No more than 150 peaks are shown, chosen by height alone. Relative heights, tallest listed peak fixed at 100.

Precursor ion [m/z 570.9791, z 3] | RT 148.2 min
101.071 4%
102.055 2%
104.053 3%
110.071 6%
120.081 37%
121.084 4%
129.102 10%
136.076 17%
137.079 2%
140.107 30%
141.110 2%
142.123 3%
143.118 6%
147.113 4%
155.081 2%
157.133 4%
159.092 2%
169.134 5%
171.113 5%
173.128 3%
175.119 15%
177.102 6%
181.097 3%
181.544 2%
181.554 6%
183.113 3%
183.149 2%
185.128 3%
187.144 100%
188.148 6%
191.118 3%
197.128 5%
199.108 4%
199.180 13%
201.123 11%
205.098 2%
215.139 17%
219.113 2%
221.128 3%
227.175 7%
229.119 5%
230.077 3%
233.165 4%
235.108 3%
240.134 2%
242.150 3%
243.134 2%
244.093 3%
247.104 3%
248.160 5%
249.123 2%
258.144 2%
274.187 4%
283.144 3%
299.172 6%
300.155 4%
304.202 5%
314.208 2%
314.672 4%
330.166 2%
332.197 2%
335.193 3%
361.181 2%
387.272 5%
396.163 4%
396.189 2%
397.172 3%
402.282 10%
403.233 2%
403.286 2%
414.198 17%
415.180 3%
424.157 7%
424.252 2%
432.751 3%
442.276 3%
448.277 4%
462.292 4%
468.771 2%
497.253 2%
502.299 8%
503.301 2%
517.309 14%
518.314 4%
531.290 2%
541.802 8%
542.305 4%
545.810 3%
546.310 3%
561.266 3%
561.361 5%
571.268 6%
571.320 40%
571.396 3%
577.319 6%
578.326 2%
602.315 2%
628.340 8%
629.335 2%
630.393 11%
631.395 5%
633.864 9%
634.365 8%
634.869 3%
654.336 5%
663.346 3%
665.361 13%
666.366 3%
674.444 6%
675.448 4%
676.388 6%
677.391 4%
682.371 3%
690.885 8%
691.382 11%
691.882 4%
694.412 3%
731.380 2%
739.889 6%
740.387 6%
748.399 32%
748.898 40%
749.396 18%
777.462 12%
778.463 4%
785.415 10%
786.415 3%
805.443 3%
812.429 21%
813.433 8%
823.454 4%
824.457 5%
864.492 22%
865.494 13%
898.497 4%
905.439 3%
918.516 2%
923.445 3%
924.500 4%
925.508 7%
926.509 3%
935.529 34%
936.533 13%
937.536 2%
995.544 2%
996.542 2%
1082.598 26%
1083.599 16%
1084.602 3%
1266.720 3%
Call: TLNNK(cm)FASFIDKVR
Estimated confidence: leaning, 70%
Lower-ranked matches: n/a
Fragment annotation: 187.144 (a2) | 748.898 (y12^2) | 120.081 (Imm-F) | 935.529 (y8) | 1082.598 (y9) | 864.492 (y7) | 749.396 (y12^2 isotope) | 215.139 (b2) | 1083.599 (y9 isotope) | 175.119 (y1) | 517.309 (y4) | 936.533 (y8 isotope) | 865.494 (y7 isotope) | 777.462 (y6) | 630.393 (y5) | 201.123 (int ID-CO) | 402.282 (y3) | 541.802 (y9^2) | 188.148 (a2 isotope) | 739.889 (y12-H2O^2) | 740.387 (y12-H2O^2 isotope) | 631.395 (y5 isotope) | 229.119 (int ID) | 197.128 (b2-H2O) | 518.314 (y4 isotope) | 274.187 (y2) | 542.305 (y9^2 isotope) | 121.084 (Imm-F isotope) | 778.463 (y6 isotope) | 805.443 (y13^2) | 1084.602 (y9 2nd isotope) | 235.108 (int SF) | 191.118 (int FA-CO) | 432.751 (y7^2) | 937.536 (y8 2nd isotope) | 219.113 (int FA) | 403.286 (y3 isotope)

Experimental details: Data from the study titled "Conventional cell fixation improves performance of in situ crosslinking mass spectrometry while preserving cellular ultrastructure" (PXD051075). Species listed for the study: Escherichia coli and Homo sapiens. Live, formaldehyde-fixed or fixed+permeabilized A549 cells labeled with 1 mM NHS ester for 30 min, Tris-quenched, formaldehyde reversed by boiling, SP3 cleanup, trypsin digest, C18 ZipTip; nanoLC C18 50 cm, Orbitrap Eclipse DDA stepped HCD. Experimental condition: strain: A549; material: cells; treatment: 4% formaldehyde fixation; dose: 1 mM labeling reagent; time: 30 min labeling; medium: Ham's F-12K with 10% FBS. Proteolytic enzyme: trypsin. Fragment spectra were generated by HCD and measured on Orbitrap Eclipse.